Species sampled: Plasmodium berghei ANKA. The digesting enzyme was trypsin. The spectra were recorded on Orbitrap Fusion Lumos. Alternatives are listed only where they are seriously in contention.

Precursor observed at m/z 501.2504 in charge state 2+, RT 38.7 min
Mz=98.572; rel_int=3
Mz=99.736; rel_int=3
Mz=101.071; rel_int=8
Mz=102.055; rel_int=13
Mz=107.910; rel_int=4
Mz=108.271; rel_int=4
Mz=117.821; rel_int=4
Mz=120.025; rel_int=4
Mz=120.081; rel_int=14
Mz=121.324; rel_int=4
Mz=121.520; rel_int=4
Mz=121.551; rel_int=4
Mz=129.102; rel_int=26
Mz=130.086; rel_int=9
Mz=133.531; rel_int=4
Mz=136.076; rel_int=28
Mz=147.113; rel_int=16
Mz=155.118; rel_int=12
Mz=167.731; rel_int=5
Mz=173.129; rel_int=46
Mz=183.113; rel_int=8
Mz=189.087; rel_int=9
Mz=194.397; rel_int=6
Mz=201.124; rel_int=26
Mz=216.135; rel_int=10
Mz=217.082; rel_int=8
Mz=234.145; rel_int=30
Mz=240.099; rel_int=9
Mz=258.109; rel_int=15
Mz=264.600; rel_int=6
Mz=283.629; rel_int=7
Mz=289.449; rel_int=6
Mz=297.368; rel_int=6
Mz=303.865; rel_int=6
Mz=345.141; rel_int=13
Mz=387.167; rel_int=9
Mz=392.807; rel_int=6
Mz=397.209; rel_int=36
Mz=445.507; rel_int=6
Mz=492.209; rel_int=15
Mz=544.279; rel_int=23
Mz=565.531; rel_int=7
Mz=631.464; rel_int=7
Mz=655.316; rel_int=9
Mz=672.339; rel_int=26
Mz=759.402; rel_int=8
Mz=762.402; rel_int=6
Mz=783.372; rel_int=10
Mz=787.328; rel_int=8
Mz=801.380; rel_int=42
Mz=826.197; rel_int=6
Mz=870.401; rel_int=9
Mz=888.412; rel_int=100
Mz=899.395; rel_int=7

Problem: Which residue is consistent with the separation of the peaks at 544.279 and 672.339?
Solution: The distance between the peaks is 128.060, which fits the residue mass of glutamine (Q), 128.059.

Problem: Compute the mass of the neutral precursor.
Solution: Taking the proton mass 1.00728 off the m/z and then multiplying by 2 gives 1000.486 Da.

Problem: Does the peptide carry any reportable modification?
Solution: No reportable modification.

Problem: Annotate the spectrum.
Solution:
101.07 Q immonium
102.06 E immonium
120.08 F immonium
129.10 y1-H2O
130.09 y1-NH3
136.08 Y immonium
147.11 y1
173.13 a2
183.11 b2-H2O
189.09 internal SE-CO
201.12 b2
216.14 y2-H2O
217.08 internal SE
234.15 y2
240.10 internal EQ-H2O
258.11 internal EQ
345.14 internal SEQ
397.21 y3
492.21 internal SEQF
544.28 y4
655.32 y5-NH3
672.34 y5
783.37 y6-H2O
801.38 y6
870.40 y7-H2O
888.41 y7

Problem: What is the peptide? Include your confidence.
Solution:
* LSEQFYSK (99%)

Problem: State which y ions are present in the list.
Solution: y1, y2, y3, y4, y5, y6 and y7.

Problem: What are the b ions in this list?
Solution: b2.

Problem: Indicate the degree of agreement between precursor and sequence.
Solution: The m/z calculates to 501.2506, so the error is -0.3 ppm.

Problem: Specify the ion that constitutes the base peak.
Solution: The peak at m/z 888.412 belongs to y7, i.e. the last 7 residues (SEQFYSK), charge 1+.